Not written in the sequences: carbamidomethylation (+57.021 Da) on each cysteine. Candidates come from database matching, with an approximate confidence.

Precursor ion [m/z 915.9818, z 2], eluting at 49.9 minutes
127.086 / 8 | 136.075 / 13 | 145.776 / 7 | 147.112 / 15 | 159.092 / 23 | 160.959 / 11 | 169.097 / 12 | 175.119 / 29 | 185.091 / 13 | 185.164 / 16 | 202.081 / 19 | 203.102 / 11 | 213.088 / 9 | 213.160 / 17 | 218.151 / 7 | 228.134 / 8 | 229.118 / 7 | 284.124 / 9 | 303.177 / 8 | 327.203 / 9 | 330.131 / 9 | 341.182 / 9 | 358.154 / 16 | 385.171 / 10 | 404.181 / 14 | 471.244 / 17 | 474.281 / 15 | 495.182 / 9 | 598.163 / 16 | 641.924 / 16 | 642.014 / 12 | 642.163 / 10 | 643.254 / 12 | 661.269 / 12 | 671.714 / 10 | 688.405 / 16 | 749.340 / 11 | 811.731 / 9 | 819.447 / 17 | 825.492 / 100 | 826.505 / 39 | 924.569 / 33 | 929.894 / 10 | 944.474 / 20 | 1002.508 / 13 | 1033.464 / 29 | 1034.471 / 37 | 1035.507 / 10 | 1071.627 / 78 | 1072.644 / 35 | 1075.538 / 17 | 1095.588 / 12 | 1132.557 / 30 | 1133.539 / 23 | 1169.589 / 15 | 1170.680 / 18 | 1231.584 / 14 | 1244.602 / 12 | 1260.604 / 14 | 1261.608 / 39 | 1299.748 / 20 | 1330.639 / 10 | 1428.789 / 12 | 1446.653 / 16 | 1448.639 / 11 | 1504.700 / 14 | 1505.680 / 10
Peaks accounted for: 175.119 -> y1, 825.492 -> y7, 924.569 -> y8, 1071.627 -> y9, 1170.680 -> y10, 1299.748 -> y11, 1428.789 -> y12, 203.102 -> b2, 661.269 -> b6, 185.091 -> b2-H2O, 385.171 -> b4-H2O, 643.254 -> b6-H2O, 327.203 -> int. VLN, 330.131 -> int. EAE
Match: TTEAEEVFVPVLNINR (99%)
Formula: C81H131N21O27
Calculated mass: 1829.9523 Da
Mass error: -1.8 ppm
Matched intensity: 31%
Backbone bonds with an ion: 8 of 15
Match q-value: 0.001
Observed mass: 1829.949 Da

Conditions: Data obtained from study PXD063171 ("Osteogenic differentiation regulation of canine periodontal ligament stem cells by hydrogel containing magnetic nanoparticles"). Source species: Canis lupus lupus. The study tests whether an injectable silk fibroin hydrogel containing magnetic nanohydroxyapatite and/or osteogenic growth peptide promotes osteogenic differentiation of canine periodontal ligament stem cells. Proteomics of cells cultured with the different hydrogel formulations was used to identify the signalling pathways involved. Sample conditions: material: periodontal ligament stem cells. Digestion was done with trypsin. Acquisition was done on Q Exactive.